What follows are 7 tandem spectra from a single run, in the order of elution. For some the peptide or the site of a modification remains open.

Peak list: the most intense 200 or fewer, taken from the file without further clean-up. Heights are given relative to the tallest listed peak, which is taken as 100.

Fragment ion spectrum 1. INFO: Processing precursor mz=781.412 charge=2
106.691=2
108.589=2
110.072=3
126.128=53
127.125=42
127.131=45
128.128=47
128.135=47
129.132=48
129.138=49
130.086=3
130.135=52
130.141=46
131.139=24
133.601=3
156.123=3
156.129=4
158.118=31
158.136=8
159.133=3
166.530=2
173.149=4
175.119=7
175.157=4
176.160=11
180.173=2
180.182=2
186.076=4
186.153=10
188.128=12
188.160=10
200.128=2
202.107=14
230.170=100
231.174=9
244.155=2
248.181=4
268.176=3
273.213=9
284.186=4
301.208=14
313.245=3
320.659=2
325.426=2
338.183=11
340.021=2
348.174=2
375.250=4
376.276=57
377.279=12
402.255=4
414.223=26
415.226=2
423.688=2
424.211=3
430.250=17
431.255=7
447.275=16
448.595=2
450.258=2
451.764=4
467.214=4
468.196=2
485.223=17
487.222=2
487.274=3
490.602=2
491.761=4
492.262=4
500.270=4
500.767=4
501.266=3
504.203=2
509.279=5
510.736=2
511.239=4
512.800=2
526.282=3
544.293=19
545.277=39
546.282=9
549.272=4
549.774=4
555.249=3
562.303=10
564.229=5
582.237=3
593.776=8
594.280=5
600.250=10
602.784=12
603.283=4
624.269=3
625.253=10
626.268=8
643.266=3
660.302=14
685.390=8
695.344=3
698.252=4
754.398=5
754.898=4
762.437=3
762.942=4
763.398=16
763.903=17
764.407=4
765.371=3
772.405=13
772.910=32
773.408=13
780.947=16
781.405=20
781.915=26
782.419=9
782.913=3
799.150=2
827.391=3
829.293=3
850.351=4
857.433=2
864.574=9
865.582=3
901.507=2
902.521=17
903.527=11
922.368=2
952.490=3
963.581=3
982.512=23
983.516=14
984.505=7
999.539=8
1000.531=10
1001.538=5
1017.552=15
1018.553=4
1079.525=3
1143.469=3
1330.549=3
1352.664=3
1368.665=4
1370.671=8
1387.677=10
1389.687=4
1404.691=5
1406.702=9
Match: (tmt)-AEDDMK(tmt)K(tmt) plus a calcium ion in place of two protons (+37.947 Da), site not determined
Estimated confidence: 90%
Observed mass: 1560.809 Da
Fragment annotation: 126.13 reporter; 127.13 reporter; 127.13 reporter; 128.13 reporter; 128.14 reporter; 129.13 reporter; 129.14 reporter; 130.14 reporter; 130.14 reporter; 131.14 reporter; 230.17 intact tag; 231.17 intact tag M+1; 273.21 a1+; 301.21 b1+; 376.28 y1+; 377.28 y1+ M+1; 402.26 a2+; 430.25 b2+; 431.26 b2+ M+1; 500.27 y4-H2O++; 500.77 y4-NH3++; 501.27 y4-NH3++ M+1; 509.28 y4++; 545.28 b3+; 546.28 b3+ M+1; 593.78 b6++; 594.28 b6++ M+1; 698.25 b4+; 772.41 p-H2O++; 829.29 b5+; 864.57 y3+; 865.58 y3+ M+1; 999.54 y4-H2O+; 1000.53 y4-NH3+; 1001.54 y4-NH3+ M+1; 1017.55 y4+; 1018.55 y4+ M+1

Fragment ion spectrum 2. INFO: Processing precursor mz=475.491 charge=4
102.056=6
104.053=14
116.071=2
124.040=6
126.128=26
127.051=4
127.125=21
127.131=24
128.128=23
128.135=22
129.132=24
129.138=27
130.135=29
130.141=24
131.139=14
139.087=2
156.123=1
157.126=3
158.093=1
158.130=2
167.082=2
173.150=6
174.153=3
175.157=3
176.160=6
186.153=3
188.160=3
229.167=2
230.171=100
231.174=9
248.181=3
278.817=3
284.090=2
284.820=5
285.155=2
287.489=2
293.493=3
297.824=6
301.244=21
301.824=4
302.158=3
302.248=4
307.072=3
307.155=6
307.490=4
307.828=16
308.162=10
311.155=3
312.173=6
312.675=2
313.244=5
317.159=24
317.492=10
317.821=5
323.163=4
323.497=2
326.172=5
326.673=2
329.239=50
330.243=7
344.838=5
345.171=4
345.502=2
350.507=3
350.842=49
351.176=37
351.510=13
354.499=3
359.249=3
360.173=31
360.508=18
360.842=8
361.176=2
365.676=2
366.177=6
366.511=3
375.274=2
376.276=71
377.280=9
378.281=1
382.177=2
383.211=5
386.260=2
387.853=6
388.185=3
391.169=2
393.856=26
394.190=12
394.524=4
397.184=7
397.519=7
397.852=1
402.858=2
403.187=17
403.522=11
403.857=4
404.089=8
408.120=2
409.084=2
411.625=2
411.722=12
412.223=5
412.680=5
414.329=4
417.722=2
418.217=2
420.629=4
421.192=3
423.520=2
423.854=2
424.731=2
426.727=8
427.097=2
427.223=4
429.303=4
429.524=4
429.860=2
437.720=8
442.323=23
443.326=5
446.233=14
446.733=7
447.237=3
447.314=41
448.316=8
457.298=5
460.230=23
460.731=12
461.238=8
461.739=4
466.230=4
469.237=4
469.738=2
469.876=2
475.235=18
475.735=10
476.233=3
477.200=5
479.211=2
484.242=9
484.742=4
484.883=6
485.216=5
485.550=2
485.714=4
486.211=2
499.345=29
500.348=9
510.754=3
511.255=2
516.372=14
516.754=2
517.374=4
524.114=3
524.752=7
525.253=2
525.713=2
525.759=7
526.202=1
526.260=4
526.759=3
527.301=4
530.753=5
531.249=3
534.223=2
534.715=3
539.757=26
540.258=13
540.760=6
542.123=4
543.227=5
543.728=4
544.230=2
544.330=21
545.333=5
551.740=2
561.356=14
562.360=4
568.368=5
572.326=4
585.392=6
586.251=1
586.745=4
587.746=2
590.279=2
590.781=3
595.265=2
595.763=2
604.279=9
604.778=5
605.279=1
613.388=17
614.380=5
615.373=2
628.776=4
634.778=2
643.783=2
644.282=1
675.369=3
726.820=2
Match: (tmt)-VLGNPSNEEMNAK(tmt) plus a calcium ion in place of two protons (+37.947 Da), site not determined
Estimated confidence: 90%
Observed mass: 1897.935 Da
Fragment annotation: 102.06 E immonium; 104.05 M immonium; 126.13 reporter; 127.13 reporter; 127.13 reporter; 128.13 reporter; 128.14 reporter; 129.13 reporter; 129.14 reporter; 130.14 reporter; 130.14 reporter; 131.14 reporter; 230.17 intact tag; 231.17 intact tag M+1; 285.16 LGN internal; 301.24 a1+; 302.25 a1+ M+1; 329.24 b1+; 330.24 b1+ M+1; 359.25 y1-NH3+; 376.28 y1+; 377.28 y1+ M+1; 378.28 y1+ M+2; 414.33 a2+; 429.30 y2-H2O+; 442.32 b2+; 443.33 b2+ M+1; 447.31 y2+; 448.32 y2+ M+1; 499.35 b3+; 500.35 b3+ M+1; 542.12 NE(ca)EM internal; 543.23 y7-NH3++; 543.73 y7-NH3++ M+1; 544.23 y7-NH3++ M+2; 544.33 y3-NH3+; 545.33 y3-NH3+ M+1; 551.74 y7++; 561.36 y3+; 562.36 y3+ M+1; 585.39 a4+; 586.25 y8-H2O++; 586.75 y8-NH3++; 613.39 b4+; 634.78 y9-H2O++; 643.78 y9++; 644.28 y9++ M+1; 675.37 y4-NH3+

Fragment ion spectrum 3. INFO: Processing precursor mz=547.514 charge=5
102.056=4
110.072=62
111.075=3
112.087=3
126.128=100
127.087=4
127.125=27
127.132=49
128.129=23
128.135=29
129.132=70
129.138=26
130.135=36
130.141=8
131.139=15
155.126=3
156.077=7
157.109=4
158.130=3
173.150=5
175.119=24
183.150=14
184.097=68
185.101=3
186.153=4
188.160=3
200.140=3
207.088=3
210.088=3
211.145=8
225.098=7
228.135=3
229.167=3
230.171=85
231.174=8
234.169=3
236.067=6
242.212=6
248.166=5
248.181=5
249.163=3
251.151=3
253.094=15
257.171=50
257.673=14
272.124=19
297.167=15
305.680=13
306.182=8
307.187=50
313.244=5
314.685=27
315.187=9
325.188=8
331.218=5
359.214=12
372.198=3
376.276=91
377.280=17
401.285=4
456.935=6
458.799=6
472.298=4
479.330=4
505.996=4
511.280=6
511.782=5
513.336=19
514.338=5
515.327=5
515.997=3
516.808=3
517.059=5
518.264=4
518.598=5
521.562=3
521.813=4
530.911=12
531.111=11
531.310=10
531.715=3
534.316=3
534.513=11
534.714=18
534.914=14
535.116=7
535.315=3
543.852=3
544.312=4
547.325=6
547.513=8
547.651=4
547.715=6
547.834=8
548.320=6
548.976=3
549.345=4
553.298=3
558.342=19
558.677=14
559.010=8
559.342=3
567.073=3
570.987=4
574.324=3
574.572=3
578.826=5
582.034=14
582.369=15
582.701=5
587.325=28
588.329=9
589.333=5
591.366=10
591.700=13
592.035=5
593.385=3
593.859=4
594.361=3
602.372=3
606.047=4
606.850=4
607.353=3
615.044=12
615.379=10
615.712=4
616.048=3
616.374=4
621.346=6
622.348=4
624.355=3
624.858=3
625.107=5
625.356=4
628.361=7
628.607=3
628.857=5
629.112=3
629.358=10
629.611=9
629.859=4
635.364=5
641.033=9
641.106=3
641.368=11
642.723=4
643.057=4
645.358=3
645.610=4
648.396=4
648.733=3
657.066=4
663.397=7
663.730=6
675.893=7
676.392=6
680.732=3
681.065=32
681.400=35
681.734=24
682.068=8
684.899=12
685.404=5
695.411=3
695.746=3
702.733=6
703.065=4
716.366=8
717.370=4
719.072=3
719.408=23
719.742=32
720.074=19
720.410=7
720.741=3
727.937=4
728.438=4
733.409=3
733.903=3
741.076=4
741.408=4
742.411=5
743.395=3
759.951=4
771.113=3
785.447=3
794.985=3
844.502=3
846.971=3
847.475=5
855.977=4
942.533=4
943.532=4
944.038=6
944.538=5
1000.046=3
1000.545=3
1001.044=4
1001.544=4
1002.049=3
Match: (tmt)-ELDELK(tmt)K(tmt)EVAM(ox)DDHK(tmt) at M+1
Estimated confidence: 99%
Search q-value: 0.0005 | Observed mass: 2732.534 Da (M+1 peak)
Fragment annotation: 102.06 E immonium; 110.07 H immonium; 111.08 H immonium M+1; 126.13 reporter; 127.13 reporter; 127.13 reporter; 128.13 reporter; 128.14 reporter; 129.13 reporter; 129.14 reporter; 130.14 reporter; 130.14 reporter; 131.14 reporter; 230.17 intact tag; 231.17 intact tag M+1; 257.17 y2++; 257.67 y2++ M+1; 305.68 y3-H2O++; 306.18 y3-H2O++ M+1; 314.69 y3++; 315.19 y3++ M+1; 331.22 a1+; 359.21 b1+; 372.20 y4++; 376.28 y1+; 377.28 y1+ M+1; 472.30 b2+; 513.34 y2+; 514.34 y2+ M+1; 515.33 b7+++; 534.51 p-CH4SO^5; 534.71 p-CH4SO^5 M+1; 534.91 p-CH4SO^5 M+2; 535.12 p-CH4SO^5 M+3; 558.34 b8+++; 558.68 b8+++ M+1; 559.01 b8+++ M+2; 559.34 b8+++ M+3; 587.33 b3+; 588.33 b3+ M+1; 589.33 b3+ M+2; 591.37 b9+++; 591.70 b9+++ M+1; 592.04 b9+++ M+2; 593.86 b6++; 594.36 b6++ M+1; 615.04 b10+++; 615.38 b10+++ M+1; 615.71 b10+++ M+2; 616.05 b10+++ M+3; 628.36 y3+; 635.36 y10+++; 716.37 b4+; 717.37 b4+ M+1; 743.40 y4+; 944.04 y10-NH3++; 944.54 y10-NH3++ M+1

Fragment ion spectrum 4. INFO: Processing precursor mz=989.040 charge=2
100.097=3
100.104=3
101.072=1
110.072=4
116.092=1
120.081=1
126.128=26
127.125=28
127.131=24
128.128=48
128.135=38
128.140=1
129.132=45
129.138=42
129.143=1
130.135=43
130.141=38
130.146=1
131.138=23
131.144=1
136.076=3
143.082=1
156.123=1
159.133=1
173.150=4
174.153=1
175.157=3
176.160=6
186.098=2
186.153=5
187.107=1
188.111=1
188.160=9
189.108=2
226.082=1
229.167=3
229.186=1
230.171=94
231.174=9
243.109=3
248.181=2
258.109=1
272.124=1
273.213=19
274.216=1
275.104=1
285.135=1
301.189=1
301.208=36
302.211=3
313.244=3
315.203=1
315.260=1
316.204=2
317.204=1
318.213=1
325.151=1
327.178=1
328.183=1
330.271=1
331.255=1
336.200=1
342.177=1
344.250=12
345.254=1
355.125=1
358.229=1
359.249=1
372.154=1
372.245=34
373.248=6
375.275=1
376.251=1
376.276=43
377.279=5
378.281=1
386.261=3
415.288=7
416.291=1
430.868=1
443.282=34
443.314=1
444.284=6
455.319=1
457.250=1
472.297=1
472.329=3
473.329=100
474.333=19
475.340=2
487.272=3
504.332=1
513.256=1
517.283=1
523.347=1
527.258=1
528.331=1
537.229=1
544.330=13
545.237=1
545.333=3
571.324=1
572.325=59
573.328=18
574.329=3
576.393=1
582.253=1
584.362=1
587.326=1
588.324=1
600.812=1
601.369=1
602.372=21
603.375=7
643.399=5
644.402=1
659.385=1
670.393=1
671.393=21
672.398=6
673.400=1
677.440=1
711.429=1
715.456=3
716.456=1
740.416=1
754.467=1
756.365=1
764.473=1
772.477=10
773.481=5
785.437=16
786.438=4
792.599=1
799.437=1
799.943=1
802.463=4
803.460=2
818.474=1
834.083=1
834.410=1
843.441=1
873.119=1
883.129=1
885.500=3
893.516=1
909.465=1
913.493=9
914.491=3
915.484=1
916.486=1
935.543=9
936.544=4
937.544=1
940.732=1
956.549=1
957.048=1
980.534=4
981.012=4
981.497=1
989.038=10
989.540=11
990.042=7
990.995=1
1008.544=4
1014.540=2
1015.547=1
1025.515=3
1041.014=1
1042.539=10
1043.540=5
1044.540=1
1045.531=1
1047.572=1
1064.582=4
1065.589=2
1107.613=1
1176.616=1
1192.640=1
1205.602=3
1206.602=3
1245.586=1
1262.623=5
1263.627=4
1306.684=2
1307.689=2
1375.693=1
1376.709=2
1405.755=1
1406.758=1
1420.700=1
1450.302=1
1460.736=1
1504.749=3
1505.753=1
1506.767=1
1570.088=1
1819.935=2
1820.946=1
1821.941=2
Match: unknown
Observed mass: 1976.065 Da

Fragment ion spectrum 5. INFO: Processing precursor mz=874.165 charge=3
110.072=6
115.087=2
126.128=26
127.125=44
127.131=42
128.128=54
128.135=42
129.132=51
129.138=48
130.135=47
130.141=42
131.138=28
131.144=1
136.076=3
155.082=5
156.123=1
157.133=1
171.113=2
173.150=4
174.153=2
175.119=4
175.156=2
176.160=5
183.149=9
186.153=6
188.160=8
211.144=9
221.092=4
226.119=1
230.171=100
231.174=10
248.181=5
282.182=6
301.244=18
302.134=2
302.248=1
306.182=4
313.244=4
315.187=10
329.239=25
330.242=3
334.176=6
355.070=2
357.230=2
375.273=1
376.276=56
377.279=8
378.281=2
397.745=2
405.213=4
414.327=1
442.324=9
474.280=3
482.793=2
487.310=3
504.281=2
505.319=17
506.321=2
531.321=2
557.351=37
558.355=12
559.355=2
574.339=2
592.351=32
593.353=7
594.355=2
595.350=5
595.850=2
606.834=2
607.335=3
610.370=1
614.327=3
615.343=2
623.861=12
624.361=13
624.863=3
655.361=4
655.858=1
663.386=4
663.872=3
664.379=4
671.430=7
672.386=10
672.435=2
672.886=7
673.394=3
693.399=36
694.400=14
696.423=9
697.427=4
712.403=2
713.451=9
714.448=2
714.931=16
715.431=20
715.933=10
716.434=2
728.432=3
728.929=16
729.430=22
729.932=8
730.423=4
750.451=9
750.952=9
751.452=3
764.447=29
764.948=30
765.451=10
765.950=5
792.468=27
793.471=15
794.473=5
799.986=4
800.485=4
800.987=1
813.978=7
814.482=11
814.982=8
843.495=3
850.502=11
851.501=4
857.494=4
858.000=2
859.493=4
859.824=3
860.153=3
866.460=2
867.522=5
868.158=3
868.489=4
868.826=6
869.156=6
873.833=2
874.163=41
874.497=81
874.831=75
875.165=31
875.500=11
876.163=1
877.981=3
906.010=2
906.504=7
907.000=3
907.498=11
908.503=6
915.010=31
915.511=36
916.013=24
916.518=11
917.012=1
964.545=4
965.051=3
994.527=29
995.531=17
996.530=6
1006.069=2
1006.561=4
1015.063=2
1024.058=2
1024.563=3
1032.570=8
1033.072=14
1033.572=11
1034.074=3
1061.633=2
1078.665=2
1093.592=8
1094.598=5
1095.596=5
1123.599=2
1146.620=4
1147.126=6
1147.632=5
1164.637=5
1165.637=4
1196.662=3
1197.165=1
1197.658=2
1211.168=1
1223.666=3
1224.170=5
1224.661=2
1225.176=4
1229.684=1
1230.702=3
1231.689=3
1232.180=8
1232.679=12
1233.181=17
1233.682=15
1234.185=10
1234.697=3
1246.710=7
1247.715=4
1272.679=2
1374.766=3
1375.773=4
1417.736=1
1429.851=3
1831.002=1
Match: none found
Observed mass: 2619.473 Da

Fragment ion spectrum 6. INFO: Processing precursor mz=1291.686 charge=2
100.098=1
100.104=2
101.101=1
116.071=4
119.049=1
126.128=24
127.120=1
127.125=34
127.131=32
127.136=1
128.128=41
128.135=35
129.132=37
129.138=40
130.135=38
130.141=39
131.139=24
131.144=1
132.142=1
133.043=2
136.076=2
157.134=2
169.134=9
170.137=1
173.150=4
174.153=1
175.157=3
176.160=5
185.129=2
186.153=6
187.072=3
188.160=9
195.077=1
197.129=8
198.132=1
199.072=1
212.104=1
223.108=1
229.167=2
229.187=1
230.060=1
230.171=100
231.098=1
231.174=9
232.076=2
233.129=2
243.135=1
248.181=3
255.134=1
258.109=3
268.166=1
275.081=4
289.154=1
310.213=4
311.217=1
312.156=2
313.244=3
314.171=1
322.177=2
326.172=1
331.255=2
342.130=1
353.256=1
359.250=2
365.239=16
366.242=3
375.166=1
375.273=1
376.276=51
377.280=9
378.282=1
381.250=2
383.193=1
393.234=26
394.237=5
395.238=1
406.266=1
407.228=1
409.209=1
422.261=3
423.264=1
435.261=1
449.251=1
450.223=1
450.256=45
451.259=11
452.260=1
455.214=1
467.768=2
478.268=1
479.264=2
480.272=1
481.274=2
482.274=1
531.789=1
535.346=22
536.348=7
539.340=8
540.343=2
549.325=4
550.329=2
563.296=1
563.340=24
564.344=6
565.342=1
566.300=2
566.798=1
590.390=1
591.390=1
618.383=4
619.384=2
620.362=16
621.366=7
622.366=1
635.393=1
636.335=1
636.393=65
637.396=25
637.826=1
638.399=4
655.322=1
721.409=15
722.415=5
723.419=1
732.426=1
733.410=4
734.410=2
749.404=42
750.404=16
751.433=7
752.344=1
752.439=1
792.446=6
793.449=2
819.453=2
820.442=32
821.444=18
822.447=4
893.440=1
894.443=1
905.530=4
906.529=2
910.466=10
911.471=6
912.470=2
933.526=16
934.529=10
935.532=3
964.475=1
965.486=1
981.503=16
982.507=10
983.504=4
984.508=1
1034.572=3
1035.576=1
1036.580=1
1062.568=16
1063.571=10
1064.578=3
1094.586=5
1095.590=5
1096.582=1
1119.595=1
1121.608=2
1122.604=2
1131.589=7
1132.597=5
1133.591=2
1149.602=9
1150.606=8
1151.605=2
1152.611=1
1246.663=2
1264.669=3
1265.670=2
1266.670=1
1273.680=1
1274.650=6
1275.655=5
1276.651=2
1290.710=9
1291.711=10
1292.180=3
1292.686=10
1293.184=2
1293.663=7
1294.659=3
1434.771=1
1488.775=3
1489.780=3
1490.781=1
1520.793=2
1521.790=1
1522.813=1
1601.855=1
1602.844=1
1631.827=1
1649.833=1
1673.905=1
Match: (tmt)-YGIGEALESE(me)PVIAC(cam)NPYK(tmt)
Estimated confidence: 90%
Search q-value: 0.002 | Observed mass: 2581.357 Da
Fragment annotation: 126.13 reporter; 127.12 reporter; 127.13 reporter; 127.13 reporter; 127.14 reporter; 128.13 reporter; 128.14 reporter; 129.13 reporter; 129.14 reporter; 130.14 reporter; 130.14 reporter; 131.14 reporter; 131.14 reporter; 132.14 reporter M+1; 133.04 C(cam) immonium; 136.08 Y immonium; 157.13 AL-CO internal; 169.13 PV-CO internal; 170.14 PV-CO internal M+1; 185.13 AL internal; 187.07 GE internal; 197.13 PV internal; 198.13 PV internal M+1; 212.10 NP internal; 230.17 intact tag; 231.10 SE(me) internal; 231.17 intact tag M+1; 232.08 AC(cam) internal; 243.14 LE internal; 258.11 GEA internal; 275.08 C(cam)N internal; 310.21 PVI internal; 311.22 PVI internal M+1; 314.17 EAL internal; 359.25 y1-NH3+; 365.24 a1+; 366.24 a1+ M+1; 375.17 NPY internal; 376.28 y1+; 377.28 y1+ M+1; 378.28 y1+ M+2; 381.25 PVIA internal; 393.23 b1+; 394.24 b1+ M+1; 395.24 b1+ M+2; 422.26 a2+; 423.26 a2+ M+1; 450.26 b2+; 451.26 b2+ M+1; 452.26 b2+ M+2; 535.35 a3+; 536.35 a3+ M+1; 539.34 y2+; 540.34 y2+ M+1; 563.34 b3+; 564.34 b3+ M+1; 618.38 y3-H2O+; 619.38 y3-H2O+ M+1; 620.36 b4+; 621.37 b4+ M+1; 622.37 b4+ M+2; 636.39 y3+; 637.40 y3+ M+1; 638.40 y3+ M+2; 655.32 PVIAC(cam)N internal; 721.41 a5+; 722.42 a5+ M+1; 723.42 a5+ M+2; 732.43 y4-H2O+; 733.41 y4-NH3+; 734.41 y4-NH3+ M+1; 749.40 b5+; 750.40 b5+ M+1; 792.45 a6+; 793.45 a6+ M+1; 820.44 b6+; 821.44 b6+ M+1; 822.45 b6+ M+2; 893.44 y5-NH3+; 905.53 a7+; 906.53 a7+ M+1; 910.47 y5+; 911.47 y5+ M+1; 912.47 y5+ M+2; 933.53 b7+; 934.53 b7+ M+1; 935.53 b7+ M+2; 964.48 y6-NH3+; 965.49 y6-NH3+ M+1; 981.50 y6+; 982.51 y6+ M+1; 983.50 y6+ M+2; 984.51 y6+ M+3; 1034.57 a8+; 1035.58 a8+ M+1; 1036.58 a8+ M+2; 1062.57 b8+; 1063.57 b8+ M+1; 1064.58 b8+ M+2; 1094.59 y7+; 1095.59 y7+ M+1; 1121.61 a9+; 1122.60 a9+ M+1; 1131.59 b9-H2O+; 1132.60 b9-H2O+ M+1; 1133.59 b9-H2O+ M+2; 1149.60 b9+; 1150.61 b9+ M+1; 1151.61 b9+ M+2; 1152.61 b9+ M+3; 1273.68 y9-NH3+; 1274.65 b10-H2O+; 1275.66 b10-H2O+ M+1; 1276.65 b10-H2O+ M+2; 1488.78 b12+; 1489.78 b12+ M+1; 1490.78 b12+ M+2; 1520.79 y11+; 1521.79 y11+ M+1; 1601.86 b13+; 1631.83 y12-H2O+; 1649.83 y12+

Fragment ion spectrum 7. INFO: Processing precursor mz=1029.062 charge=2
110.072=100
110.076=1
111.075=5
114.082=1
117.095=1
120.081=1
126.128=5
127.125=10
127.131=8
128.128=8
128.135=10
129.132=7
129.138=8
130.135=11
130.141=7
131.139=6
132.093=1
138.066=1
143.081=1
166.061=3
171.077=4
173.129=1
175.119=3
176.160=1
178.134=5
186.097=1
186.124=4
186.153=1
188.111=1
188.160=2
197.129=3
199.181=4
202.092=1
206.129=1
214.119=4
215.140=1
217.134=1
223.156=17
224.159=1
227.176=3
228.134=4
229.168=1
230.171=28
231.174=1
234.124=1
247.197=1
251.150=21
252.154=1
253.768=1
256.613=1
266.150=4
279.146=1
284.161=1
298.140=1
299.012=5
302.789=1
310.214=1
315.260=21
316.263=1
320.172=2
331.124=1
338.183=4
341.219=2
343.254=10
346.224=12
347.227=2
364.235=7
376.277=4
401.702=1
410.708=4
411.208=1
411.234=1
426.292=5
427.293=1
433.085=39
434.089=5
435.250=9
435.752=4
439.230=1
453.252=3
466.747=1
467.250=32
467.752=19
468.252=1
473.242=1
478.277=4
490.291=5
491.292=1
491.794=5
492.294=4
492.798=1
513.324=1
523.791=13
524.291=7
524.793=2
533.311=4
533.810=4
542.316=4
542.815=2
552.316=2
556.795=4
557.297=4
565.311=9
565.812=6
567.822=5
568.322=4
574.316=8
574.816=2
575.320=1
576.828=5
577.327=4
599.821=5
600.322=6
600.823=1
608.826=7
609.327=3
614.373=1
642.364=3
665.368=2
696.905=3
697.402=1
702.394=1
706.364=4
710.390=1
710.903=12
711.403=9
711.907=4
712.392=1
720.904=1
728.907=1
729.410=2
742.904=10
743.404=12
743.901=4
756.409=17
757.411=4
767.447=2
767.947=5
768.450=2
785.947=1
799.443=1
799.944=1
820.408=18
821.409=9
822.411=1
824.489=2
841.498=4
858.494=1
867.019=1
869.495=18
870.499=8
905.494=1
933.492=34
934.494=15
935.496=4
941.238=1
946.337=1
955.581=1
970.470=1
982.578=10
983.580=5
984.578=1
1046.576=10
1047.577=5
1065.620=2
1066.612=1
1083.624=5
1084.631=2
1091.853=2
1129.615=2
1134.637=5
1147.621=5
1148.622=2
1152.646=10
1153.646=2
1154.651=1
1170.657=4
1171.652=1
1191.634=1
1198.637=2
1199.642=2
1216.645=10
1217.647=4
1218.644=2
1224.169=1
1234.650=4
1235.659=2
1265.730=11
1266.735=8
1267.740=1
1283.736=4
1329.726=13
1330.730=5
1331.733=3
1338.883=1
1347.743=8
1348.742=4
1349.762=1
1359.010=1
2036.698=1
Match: (tmt)-IM(ox)SENLLTSIHILNVD
Estimated confidence: 99%
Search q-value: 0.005 | Observed mass: 2056.109 Da | Cleavage: one end was not made by the enzyme
Fragment annotation: 110.07 H immonium; 111.08 H immonium M+1; 126.13 reporter; 127.13 reporter; 127.13 reporter; 128.13 reporter; 128.14 reporter; 129.13 reporter; 129.14 reporter; 130.14 reporter; 130.14 reporter; 131.14 reporter; 230.17 intact tag; 231.17 intact tag M+1; 315.26 a1+; 316.26 a1+ M+1; 320.17 SIH-H2O internal; 331.12 SEN internal; 338.18 SIH internal; 341.22 NLL internal; 343.25 b1+; 364.24 IHI internal; 426.29 b2-CH4SO+; 427.29 b2-CH4SO+ M+1; 439.23 TSIH internal; 478.28 HILN internal; 490.29 b2+; 491.29 b2+ M+1; 513.32 b3-CH4SO+; 642.36 b4-CH4SO+; 706.36 b4+; 710.39 y6+; 742.90 b11++; 743.40 b11++ M+1; 743.90 b11++ M+2; 756.41 b5-CH4SO+; 757.41 b5-CH4SO+ M+1; 799.44 b12++; 799.94 b12++ M+1; 820.41 b5+; 821.41 b5+ M+1; 822.41 b5+ M+2; 869.50 b6-CH4SO+; 870.50 b6-CH4SO+ M+1; 905.49 a6+; 933.49 b6+; 934.49 b6+ M+1; 935.50 b6+ M+2; 982.58 b7-CH4SO+; 983.58 b7-CH4SO+ M+1; 984.58 b7-CH4SO+ M+2; 1046.58 b7+; 1047.58 b7+ M+1; 1083.62 b8-CH4SO+; 1084.63 b8-CH4SO+ M+1; 1129.62 b8-H2O+; 1147.62 b8+; 1148.62 b8+ M+1; 1170.66 b9-CH4SO+; 1171.65 b9-CH4SO+ M+1; 1216.65 b9-H2O+; 1217.65 b9-H2O+ M+1; 1218.64 b9-H2O+ M+2; 1234.65 b9+; 1235.66 b9+ M+1; 1283.74 b10-CH4SO+; 1329.73 b10-H2O+; 1330.73 b10-H2O+ M+1; 1331.73 b10-H2O+ M+2; 1347.74 b10+; 1348.74 b10+ M+1

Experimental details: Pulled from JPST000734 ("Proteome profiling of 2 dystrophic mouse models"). In terms of species, the sample is from Mus musculus. The sample: strain: C57BL/6 background; material: tibialis anterior muscle; health: mixed: healthy and Duchenne muscular dystrophy models; time: 16 weeks of age; multiplexed genotypes: wild type, mdx, mdx52 (3 mice each); fraction: IEF fraction 53. Digestion was done with trypsin. Spectra were acquired by HCD fragmentation; the instrument was Q Exactive.